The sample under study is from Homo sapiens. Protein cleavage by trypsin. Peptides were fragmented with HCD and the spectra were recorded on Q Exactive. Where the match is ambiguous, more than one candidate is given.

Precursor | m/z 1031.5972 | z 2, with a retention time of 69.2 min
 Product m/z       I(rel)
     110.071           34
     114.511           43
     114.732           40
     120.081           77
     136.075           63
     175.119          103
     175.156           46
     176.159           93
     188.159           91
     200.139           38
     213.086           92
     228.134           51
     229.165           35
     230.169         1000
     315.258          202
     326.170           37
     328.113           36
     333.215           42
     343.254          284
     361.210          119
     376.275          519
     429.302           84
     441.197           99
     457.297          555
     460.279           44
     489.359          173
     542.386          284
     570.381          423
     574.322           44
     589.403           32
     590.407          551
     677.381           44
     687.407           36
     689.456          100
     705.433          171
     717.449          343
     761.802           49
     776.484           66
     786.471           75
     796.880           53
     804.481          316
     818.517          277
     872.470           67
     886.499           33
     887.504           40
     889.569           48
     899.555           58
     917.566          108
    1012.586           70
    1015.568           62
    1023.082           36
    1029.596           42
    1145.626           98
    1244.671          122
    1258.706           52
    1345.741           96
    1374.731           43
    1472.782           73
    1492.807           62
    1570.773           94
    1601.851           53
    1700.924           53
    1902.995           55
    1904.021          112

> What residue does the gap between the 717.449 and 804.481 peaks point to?
Measured gap 87.032 versus residue mass 87.032: a match to serine (S).

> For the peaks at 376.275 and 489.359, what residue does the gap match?
Gap of 113.084 observed, consistent with residue mass 113.084 for leucine or isoleucine (L/I).

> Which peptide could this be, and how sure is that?
(+229.16)-LNLFSLDPDIDTLK(+229.16), 99%

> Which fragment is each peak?
y1 (376.28); y2 (489.36); y3 (590.41); y4 (705.43); y5 (818.52); y8 (1145.63); y9 (1258.71); y10 (1345.74); y11 (1492.81); b1 (343.25); b2 (457.30); b3 (570.38); b4 (717.45); b5 (804.48); b6 (917.57); b9 (1244.67); b11 (1472.78); y7-18 (1012.59); b5-18 (786.47); b6-18 (899.56); b7-17 (1015.57); a1 (315.26); a2 (429.30); a3 (542.39); a4 (689.46); a5 (776.48); a6 (889.57); parent-17^2 (1023.08); int. NL-28 (200.14); int. DP (213.09); int. NL (228.13); int. LDP (326.17); int. DPD (328.11); int. LDPD (441.20); immonium F (120.08); cleaved tag (230.17)

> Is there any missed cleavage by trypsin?
It has none.

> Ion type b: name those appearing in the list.
b1, b2, b3, b4, b5, b6, b9 and b11.

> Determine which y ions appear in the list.
y1, y2, y3, y4, y5, y8, y9, y10 and y11.

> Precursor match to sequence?
Referenced to the computed m/z of 1031.5955, the error is +1.7 ppm.